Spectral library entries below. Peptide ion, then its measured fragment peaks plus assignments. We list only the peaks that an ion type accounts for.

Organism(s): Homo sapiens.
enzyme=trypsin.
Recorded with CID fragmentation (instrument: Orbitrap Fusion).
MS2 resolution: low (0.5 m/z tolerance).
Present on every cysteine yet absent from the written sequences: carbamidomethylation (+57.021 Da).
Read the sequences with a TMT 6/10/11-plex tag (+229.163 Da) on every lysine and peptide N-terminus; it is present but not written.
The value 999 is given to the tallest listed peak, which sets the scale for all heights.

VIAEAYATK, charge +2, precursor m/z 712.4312
(301.11, 357) "a1"
(329.13, 707) "b1"
(358.13, 141) "y1-H2O"
(376.17, 461) "y1"
(414.28, 108) "a2"
(442.23, 655) "b2"
(477.24, 592) "y2"
(513.29, 424) "b3"
(548.27, 743) "y3"
(549.35, 71) "y3+i"
(614.32, 136) "a4"
(642.33, 796) "b4"
(643.13, 131) "b4+i"
(693.26, 84) "y4-H2O"
(703.44, 581) "prec-H2O²⁺"
(782.41, 774) "y5"
(783.47, 86) "y5+i"
(848.48, 131) "a6"
(876.43, 568) "b6"
(877.47, 66) "b6+i"
(911.43, 557) "y6"
(947.40, 464) "b7"
(948.43, 79) "b7+i"
(982.47, 999) "y7"
(983.33, 79) "y7+i"
(1048.53, 375) "b8"
(1095.51, 933) "y8"
(1096.58, 138) "y8+i"
Confidence in the match: very strong